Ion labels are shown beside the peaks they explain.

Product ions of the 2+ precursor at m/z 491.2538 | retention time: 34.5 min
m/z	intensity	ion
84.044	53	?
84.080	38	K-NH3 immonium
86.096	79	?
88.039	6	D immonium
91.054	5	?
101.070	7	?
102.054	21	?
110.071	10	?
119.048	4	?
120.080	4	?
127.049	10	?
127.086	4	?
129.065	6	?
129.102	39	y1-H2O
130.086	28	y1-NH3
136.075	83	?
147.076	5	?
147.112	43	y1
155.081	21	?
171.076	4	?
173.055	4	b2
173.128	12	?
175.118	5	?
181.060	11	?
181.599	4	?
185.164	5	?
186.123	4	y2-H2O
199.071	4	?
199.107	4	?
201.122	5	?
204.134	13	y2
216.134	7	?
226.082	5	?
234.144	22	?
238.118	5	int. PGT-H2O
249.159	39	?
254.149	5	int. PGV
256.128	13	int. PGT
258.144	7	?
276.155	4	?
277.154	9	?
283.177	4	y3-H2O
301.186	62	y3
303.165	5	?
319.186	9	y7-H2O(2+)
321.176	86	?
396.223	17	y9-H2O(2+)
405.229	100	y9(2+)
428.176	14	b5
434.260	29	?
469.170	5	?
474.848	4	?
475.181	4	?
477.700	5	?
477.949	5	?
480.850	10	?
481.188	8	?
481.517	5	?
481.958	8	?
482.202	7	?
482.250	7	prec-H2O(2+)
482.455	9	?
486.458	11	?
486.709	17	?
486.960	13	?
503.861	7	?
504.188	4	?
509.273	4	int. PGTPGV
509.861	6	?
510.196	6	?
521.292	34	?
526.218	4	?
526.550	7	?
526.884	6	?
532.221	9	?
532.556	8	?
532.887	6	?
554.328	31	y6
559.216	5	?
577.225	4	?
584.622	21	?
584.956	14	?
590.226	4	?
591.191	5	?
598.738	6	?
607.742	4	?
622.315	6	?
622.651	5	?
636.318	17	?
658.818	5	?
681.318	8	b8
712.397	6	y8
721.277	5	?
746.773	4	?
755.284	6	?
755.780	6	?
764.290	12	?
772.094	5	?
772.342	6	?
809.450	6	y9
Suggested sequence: GDPGTPGVPGK - 0.99
Modifications: none | Molecular formula: C42H68N12O15 | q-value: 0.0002 | Protein: Collagen alpha-1(IV) chain (COL4A1, P02462) | Residues: 969-979 | Protein's organism: Homo sapiens | Measured neutral mass: 980.493 Da

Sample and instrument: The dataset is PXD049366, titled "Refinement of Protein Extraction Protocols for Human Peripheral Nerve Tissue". Sampled organism(s): Homo sapiens. Experimental condition: material: sural nerve tissue, fresh frozen; extract: RIPA buffer then 8 M urea, Bullet Blender; dose: 4700 µg tissue. Peptides were produced with trypsin as the protease. Acquisition details: instrument Orbitrap Eclipse, fragmentation HCD.